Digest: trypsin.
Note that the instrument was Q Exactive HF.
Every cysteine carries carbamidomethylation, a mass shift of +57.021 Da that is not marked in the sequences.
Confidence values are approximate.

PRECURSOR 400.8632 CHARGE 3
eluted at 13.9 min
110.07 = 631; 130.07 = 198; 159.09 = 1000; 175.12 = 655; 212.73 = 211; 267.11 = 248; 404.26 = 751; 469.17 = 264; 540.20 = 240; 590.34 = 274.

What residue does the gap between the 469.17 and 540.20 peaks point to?
The match is alanine (A): gap 71.03, residue mass 71.04.

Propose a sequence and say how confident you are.
* HESDAAWTKR (confidence 0.99)

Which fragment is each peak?
ion	m/z
immonium W	159.09
y3	404.26
y1	175.12
immonium H	110.07
y4	590.34
b4	469.17
b2	267.11
b5	540.20